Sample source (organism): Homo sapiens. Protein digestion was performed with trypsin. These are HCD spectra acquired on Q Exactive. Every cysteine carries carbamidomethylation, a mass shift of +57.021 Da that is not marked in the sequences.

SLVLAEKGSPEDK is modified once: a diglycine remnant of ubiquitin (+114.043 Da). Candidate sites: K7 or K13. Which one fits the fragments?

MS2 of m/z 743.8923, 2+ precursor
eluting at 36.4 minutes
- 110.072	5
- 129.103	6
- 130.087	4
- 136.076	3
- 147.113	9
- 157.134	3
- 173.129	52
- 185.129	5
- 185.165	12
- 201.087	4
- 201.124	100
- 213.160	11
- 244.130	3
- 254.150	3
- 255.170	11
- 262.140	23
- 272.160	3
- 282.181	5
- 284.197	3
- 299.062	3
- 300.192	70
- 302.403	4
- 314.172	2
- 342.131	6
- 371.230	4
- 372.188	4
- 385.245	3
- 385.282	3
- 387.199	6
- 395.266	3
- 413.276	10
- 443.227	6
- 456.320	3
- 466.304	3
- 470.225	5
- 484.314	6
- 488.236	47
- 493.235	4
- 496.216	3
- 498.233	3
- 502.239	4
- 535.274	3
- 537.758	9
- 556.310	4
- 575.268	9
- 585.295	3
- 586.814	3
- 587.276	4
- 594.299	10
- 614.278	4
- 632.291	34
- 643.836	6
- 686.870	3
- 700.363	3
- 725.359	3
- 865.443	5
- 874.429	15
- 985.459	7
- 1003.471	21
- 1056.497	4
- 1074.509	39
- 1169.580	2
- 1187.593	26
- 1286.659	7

Modification at K7 explains y2 at 262.140, y4 at 488.236 and y6 at 632.291; modification at K13 does not. Modified at K7: SLVLAEK[GG]GSPEDK.

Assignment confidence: 99%
Ions assigned: 201.124: b2; 300.192: b3; 173.129: a2; 488.236: y4; 1074.509: y9; 632.291: y6; 1187.593: y10; 262.140: y2; 1003.471: y8; 874.429: y7; 185.165: internal-LV-CO; 213.160: internal-LV; 594.299: y10(2+); 413.276: b4; 575.268: y5; 147.113: y1; 537.758: y9(2+); 985.459: y8-H2O; 1286.659: y11; 443.227: internal-AEK[GG]; 643.836: y11(2+); 387.199: internal-K[GG]GS; 129.103: y1-H2O; 342.131: internal-PED; 484.314: b5; 470.225: y4-H2O; 282.181: b3-H2O; 185.129: internal-LA; 614.278: y6-H2O; 556.310: internal-LAEK[GG]; 493.235: y8-H2O(2+); 1056.497: y9-H2O; 130.087: y1-NH3; 201.087: internal-AE; 502.239: y8(2+); 372.188: internal-EK[GG]; 395.266: b4-H2O; 284.197: internal-VLA; 385.282: a4; 157.134: internal-LA-CO; 456.320: a5; 466.304: b5-H2O; 244.130: y2-H2O; 585.295: y10-H2O(2+); 1169.580: y10-H2O; 314.172: internal-LAE